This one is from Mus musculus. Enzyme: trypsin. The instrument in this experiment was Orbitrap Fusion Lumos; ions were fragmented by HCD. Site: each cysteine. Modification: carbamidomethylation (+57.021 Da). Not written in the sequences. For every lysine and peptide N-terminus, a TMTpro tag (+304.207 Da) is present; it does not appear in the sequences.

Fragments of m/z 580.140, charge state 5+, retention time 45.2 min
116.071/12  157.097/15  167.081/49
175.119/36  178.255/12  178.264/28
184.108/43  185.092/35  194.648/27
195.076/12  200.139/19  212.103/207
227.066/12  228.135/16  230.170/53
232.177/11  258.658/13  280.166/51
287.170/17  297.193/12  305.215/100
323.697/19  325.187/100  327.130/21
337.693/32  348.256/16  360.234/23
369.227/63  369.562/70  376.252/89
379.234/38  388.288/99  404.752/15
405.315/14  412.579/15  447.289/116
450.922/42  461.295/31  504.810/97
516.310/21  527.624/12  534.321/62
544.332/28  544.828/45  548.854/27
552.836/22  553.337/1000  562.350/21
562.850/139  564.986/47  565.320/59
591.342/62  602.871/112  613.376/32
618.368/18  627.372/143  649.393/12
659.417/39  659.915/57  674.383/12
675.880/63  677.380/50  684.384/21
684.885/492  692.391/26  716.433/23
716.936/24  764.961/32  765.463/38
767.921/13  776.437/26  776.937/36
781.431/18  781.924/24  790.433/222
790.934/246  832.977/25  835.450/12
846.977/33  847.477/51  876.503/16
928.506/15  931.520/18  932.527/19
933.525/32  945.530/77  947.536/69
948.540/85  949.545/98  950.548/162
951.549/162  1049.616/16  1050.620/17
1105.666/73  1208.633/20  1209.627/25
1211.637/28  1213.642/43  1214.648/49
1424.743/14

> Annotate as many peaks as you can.
157.10 (internal-PS-CO), 167.08 (internal-PS-H2O), 175.12 (y1+), 184.11 (internal-PN-CO), 185.09 (internal-PS), 200.14 (internal-NL-CO), 212.10 (internal-PN), 228.14 (internal-NL), 305.22 (intact tag), 325.19 (internal-PNL), 327.13 (internal-DPN), 348.26 (a1+), 369.23 (y7+++), 369.56 (y7+++ isotope), 376.25 (b1+), 404.75 (y4++), 447.29 (b2+), 461.30 (y5++), 504.81 (y6++), 516.31 (b3-H2O+), 534.32 (b3+), 544.33 (y7-H2O++), 544.83 (y7-NH3++), 553.34 (y7++), 562.35 (internal-KE), 562.85 (b6++), 591.34 (b4+), 602.87 (y8++), 618.37 (b7-H2O++), 627.37 (b7++), 659.42 (y9++), 659.92 (y9++ isotope), 674.38 (b5-H2O+), 675.88 (b8-H2O++), 677.38 (internal-KED), 684.89 (b8++), 692.39 (b5+), 716.43 (y10++), 716.94 (y10++ isotope), 764.96 (y11++), 765.46 (y11++ isotope), 781.43 (b10-H2O++), 781.92 (b10-NH3++), 790.43 (b10++), 790.93 (b10++ isotope), 846.98 (b11++), 847.48 (b11++ isotope), 1105.67 (y7+)

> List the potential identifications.
AASGTKEDPNLVPSISNKR
Confidence in the match: confident

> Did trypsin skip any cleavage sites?
2; cleavage was missed after K6 and K18.

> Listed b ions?
b1, b2, b3, b4, b5, b6, b7, b8, b10 and b11.

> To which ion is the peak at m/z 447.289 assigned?
Identity of m/z 447.289: b2+ - the first 2 residues (AA), charge 1+.

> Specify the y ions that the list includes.
y1, y4, y5, y6, y7, y8, y9, y10 and y11.